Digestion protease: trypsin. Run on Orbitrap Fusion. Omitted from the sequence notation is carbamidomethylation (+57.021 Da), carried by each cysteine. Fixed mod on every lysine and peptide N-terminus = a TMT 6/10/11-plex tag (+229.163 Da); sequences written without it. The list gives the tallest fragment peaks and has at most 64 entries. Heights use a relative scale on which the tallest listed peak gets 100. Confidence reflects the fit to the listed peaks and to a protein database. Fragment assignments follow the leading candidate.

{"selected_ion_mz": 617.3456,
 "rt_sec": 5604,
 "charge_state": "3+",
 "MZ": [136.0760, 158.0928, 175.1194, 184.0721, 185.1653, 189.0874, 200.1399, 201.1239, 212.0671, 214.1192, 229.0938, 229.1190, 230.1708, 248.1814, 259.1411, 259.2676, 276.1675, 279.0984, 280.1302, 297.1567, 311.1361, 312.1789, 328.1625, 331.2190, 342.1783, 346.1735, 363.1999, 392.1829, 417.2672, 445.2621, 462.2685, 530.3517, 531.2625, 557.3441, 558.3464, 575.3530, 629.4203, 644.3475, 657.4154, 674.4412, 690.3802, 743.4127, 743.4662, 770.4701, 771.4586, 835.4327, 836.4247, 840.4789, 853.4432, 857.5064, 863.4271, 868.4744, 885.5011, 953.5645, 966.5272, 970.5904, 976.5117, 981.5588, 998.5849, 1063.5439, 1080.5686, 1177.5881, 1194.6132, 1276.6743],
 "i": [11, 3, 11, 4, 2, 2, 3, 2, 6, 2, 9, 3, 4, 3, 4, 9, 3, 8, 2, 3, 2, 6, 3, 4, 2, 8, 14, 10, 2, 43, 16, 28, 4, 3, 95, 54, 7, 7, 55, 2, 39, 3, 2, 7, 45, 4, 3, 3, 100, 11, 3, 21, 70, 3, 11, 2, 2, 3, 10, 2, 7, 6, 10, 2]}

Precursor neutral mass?
Result 1849.015 Da; calc: (m/z − 1.00728) × 3.

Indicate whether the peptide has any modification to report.
No.

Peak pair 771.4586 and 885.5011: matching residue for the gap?
The gap is 114.0425, which matches asparagine (N), residue mass 114.0429.

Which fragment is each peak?
136.0760 [imm Y], 158.0928 [y1-NH3], 175.1194 [y1], 189.0874 [internal ST], 214.1192 [internal VN], 229.0938 [internal NN], 230.1708 [cleaved tag], 259.1411 [y2-NH3], 276.1675 [y2], 328.1625 [internal VNN], 331.2190 [b1], 342.1783 [internal NNI], 346.1735 [y3-NH3], 363.1999 [y3], 417.2672 [a2], 445.2621 [b2], 462.2685 [y4], 530.3517 [a3], 557.3441 [y5-H2O], 558.3464 [b3], 575.3530 [y5], 629.4203 [a4], 657.4154 [b4], 743.4662 [a5], 771.4586 [b5], 835.4327 [y7-NH3], 857.5064 [a6], 868.4744 [b6-NH3], 885.5011 [b6], 970.5904 [a7], 981.5588 [b7-NH3], 998.5849 [b7]

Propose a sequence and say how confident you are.
1. TNLVNNIYNLVSTR: 90%

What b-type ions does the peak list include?
b1, b2, b3, b4, b5, b6 and b7.